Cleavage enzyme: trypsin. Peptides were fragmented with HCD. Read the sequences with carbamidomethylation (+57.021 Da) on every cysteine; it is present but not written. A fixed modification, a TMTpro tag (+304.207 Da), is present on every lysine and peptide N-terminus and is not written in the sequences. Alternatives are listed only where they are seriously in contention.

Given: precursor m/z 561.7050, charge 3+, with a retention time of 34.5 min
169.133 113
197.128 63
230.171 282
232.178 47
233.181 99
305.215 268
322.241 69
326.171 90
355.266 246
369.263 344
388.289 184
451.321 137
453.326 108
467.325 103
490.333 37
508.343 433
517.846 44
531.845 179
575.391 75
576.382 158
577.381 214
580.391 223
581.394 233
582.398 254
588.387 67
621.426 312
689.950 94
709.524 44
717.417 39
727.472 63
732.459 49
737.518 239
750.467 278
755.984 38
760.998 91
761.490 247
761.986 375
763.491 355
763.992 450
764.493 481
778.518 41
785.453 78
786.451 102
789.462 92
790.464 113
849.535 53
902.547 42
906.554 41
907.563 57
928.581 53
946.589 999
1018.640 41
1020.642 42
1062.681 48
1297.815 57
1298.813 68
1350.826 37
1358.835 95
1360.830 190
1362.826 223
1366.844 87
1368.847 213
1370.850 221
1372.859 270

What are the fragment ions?
451.321 = y1 +K | 508.343 = y2 +G | 621.426 = y3 +L | 750.467 = y4 +E | 849.535 = y5 +V | 946.589 = y6 +P | 737.518 = b1 +K | 369.263 = b1²⁺ | 467.325 = b3²⁺ +PV | 1062.681 = b4 +E | 531.845 = b4²⁺ | 588.387 = b5²⁺ +L | 490.333 = y2-H2O | 732.459 = y4-H2O | 928.581 = y6-H2O | 709.524 = a1 | 326.171 = internal PVE | 305.215 = whole tag

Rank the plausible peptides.
KPVELGK (confident, 99%)

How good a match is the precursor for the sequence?
Taking 561.7044 as the calculated m/z, the error equals +1.2 ppm.

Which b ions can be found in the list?
b1, b3, b4 and b5.